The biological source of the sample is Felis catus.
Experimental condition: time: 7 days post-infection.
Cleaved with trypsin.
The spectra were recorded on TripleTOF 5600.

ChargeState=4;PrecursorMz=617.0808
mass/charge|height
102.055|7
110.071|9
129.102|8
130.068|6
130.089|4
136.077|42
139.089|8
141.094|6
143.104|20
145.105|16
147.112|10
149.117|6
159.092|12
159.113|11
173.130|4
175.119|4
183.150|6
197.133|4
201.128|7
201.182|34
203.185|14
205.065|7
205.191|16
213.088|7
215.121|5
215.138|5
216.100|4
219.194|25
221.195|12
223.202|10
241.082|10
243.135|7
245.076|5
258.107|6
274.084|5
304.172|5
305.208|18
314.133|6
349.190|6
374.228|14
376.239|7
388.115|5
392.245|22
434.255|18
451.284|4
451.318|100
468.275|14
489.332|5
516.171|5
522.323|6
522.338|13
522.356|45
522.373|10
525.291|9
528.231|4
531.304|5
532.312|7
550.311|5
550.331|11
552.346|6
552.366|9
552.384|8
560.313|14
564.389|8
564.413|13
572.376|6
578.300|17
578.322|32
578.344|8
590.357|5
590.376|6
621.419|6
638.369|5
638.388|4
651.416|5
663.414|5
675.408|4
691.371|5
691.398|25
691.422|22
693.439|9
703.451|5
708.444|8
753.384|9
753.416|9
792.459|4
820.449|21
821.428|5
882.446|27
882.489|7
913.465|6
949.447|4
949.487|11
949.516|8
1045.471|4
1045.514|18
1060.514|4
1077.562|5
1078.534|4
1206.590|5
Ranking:
- [+304.2054]-SWIEEQEM[+15.9949]GSFLSVAK[+304.2054] 0.90
Calculated mass: 2464.2769 Da | Cleavages seen: 11 of 15 | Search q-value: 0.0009 | From protein: Cytosol aminopeptidase (LAP3, A0ABI7ZES9) | Residues: 256-271 | Species: Felis catus | Observed mass: 2464.294 Da
Assignments:
| m/z | ion |
|---|---|
| 451.32 | y1 |
| 522.36 | y2 |
| 621.42 | y3 |
| 708.44 | y4 |
| 392.25 | b1 |
| 578.32 | b2 |
| 691.40 | b3 |
| 820.45 | b4 |
| 949.49 | b5 |
| 1077.56 | b6 |
| 1206.59 | b7 |
| 691.42 | y4-NH3 |
| 560.31 | b2-H2O |
| 1060.51 | b6-NH3 |
| 550.33 | a2 |
| 663.41 | a3 |
| 792.46 | a4 |
| 102.06 | imm E |
| 159.09 | imm W |